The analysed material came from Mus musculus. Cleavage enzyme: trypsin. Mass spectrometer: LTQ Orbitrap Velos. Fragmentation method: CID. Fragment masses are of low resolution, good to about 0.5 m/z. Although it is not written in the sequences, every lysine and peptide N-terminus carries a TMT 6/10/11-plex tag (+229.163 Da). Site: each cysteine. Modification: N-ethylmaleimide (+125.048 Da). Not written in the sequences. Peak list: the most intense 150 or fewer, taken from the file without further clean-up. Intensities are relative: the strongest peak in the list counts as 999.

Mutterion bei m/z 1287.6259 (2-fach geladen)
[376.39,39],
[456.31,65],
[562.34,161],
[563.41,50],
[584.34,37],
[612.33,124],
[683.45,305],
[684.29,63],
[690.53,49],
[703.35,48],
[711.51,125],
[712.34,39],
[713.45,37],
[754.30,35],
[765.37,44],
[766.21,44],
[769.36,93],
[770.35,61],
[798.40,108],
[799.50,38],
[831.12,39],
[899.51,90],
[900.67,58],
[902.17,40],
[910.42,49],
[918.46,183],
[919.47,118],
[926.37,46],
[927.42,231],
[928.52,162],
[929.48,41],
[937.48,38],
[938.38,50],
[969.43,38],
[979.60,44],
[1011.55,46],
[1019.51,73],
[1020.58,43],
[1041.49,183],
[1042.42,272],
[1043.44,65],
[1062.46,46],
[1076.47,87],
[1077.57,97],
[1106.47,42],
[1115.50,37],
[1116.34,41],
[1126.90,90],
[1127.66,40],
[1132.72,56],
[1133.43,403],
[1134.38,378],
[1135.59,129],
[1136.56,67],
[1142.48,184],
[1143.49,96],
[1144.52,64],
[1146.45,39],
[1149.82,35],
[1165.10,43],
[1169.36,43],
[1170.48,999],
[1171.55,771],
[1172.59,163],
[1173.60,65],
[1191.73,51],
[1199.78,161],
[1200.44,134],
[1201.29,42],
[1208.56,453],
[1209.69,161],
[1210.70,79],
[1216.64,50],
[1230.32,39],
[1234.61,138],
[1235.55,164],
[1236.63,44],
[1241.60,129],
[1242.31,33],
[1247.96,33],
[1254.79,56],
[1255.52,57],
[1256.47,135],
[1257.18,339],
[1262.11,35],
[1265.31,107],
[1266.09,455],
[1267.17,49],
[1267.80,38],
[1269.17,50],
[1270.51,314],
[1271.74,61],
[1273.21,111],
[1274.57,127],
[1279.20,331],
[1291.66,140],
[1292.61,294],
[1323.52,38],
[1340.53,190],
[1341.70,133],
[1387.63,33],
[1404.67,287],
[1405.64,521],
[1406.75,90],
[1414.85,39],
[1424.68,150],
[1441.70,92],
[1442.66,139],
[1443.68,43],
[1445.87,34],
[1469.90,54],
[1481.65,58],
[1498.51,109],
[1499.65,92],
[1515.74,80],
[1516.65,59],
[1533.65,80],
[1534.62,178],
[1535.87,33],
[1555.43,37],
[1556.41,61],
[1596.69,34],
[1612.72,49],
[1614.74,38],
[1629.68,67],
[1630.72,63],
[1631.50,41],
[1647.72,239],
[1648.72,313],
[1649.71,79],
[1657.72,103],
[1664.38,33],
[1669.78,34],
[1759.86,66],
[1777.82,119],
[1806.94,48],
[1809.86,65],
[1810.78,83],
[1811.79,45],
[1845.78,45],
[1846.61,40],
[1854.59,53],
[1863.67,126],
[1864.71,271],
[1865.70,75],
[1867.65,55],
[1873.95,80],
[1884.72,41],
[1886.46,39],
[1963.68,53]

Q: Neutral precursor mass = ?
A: (m/z − 1.00728) × 2 = 2573.237 Da.

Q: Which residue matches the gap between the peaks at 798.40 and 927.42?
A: The gap is 129.02, which matches glutamate (E), residue mass 129.04.

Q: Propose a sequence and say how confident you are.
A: GPCVSENEIGTGGTCQWK
Match confidence: 0.99
Next best: nothing close

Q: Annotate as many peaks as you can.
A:
562.34	y2
563.41	y2 isotope
584.34	a3
612.33	b3
711.51	b4
712.34	b4 isotope
798.40	b5
799.50	b5 isotope
918.46	y4
919.47	y4 isotope
927.42	b6
928.52	b6 isotope
1019.51	y5
1020.58	y5 isotope
1041.49	b7
1076.47	y6
1115.50	y7-H2O
1133.43	y7
1142.48	a8
1170.48	b8
1171.55	b8 isotope
1216.64	y8-H2O
1234.61	y8
1274.57	y9-NH3
1291.66	y9
1323.52	b10-NH3
1340.53	b10
1341.70	b10 isotope
1387.63	y10-NH3
1404.67	y10
1424.68	b11-NH3
1441.70	b11
1481.65	b12-NH3
1498.51	b12
1499.65	b12 isotope
1515.74	y11-H2O
1533.65	y11
1629.68	y12-H2O
1647.72	y12
1759.86	y13-NH3
1845.78	y14-H2O
1846.61	y14-H2O isotope
1884.72	b15

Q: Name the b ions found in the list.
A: b3, b4, b5, b6, b7, b8, b10, b11, b12 and b15.